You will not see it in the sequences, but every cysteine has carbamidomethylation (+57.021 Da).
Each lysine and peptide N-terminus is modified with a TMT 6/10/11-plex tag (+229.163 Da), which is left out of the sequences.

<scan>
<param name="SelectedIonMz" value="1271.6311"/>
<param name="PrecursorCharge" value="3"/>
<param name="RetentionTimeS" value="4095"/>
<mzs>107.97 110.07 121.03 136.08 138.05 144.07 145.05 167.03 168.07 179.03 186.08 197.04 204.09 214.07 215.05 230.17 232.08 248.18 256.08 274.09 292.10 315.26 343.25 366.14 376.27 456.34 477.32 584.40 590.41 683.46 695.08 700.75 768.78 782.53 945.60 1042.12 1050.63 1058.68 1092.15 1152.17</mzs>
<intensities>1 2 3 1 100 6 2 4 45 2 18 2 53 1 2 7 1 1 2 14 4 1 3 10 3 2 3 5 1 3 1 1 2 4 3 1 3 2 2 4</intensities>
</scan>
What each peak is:
  110.07 imm(H)
  136.08 imm(Y)
  138.05 HexNAc fragment
  144.07 HexNAc fragment
  168.07 HexNAc-2H2O
  186.08 HexNAc-H2O
  204.09 HexNAc
  230.17 intact tag
  274.09 NeuAc-H2O
  292.10 NeuAc
  315.26 a1
  343.25 b1
  366.14 HexHexNAc
  376.27 y1
  456.34 b2
  477.32 y2
  584.40 b3
  590.41 y3
  683.46 b4
  700.75 Y0+++
  782.53 b5
  945.60 b6
  1050.63 Y0++
  1058.68 b7
  1152.17 Y1++
Match: LLQVVYLHSNN(HexNAc3Hex5NeuAc1)ITK selected as M+2
Probability: 90%
Mods: an N-glycan of composition HexNAc3Hex5NeuAc1 on N11 | Explained intensity: 92% | Cleavages seen: 10 of 13 | Taxon: Homo sapiens | Observed mass: 3811.871 Da (M+2 peak)

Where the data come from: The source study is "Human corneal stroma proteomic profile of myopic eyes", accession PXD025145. Material from Homo sapiens was analysed. Recorded for this sample: run type: fraction series; material: corneal stroma tissue (surgical lenticule); clinical group: myopia; tmt channels: low myopia (3 pools) and high myopia (3 pools); fraction: fraction 14. The proteins were cleaved with trypsin. Spectra were acquired by HCD fragmentation; the instrument was Q Exactive.